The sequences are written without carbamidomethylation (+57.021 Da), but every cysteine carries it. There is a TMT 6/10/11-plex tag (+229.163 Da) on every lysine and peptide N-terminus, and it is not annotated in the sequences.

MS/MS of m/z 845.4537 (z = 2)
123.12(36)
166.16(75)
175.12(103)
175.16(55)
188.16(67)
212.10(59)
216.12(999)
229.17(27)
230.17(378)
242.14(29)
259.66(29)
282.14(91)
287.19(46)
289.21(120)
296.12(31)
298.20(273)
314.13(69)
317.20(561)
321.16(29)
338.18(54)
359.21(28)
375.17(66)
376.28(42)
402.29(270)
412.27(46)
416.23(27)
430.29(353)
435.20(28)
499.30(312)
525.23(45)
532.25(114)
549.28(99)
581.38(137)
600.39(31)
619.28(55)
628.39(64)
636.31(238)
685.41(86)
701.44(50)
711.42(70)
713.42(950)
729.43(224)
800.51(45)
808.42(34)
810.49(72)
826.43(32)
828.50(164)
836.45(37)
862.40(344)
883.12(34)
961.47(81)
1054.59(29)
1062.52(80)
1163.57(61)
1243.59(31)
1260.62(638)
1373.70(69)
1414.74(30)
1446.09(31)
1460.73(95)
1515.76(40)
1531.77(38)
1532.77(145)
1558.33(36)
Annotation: 1260.62 -> y11 | 317.20 -> b1 | 230.17 -> cleaved tag | 430.29 -> b2 | 862.40 -> y7 | 402.29 -> a2 | 636.31 -> y5 | 729.43 -> b5 | 828.50 -> b6 | 289.21 -> a1 | 532.25 -> y4-NH3 | 175.12 -> y1 | 549.28 -> y4 | 961.47 -> y8 | 1062.52 -> y9 | 810.49 -> b6-H2O | 711.42 -> b5-H2O | 1373.70 -> y12 | 314.13 -> internal PES | 375.17 -> internal PNY | 628.39 -> b4 | 1163.57 -> y10 | 212.10 -> internal PN | 619.28 -> y5-NH3 | 338.18 -> y2 | 701.44 -> a5 | 412.27 -> b2-H2O | 800.51 -> a6 | 525.23 -> internal PESPN | 836.45 -> p-H2O²⁺ | 1243.59 -> y11-NH3 | 296.12 -> internal PES-H2O | 600.39 -> a4 | 321.16 -> y2-NH3 | 1054.59 -> b8 | 435.20 -> y3-NH3
What it could be:
- SLPTTVPESPNYR - secure, 99%
Calculated mass: 1688.8936 Da | Backbone bonds with an ion: 10 of 12 | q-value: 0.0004

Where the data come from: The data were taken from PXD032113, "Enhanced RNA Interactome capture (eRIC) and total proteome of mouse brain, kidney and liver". Sampled organism(s): Mus musculus. Ex vivo enhanced RNA interactome capture (eRIC) was used to define the RNA-bound proteomes of mouse brain, kidney and liver, comparing UV-crosslinked organ cryosections with non-crosslinked controls and with the total proteome input. Sample details: strain: C57BL/6J; genotype: wild type. Peptides were produced with trypsin as the protease. Recorded on Orbitrap Fusion Lumos.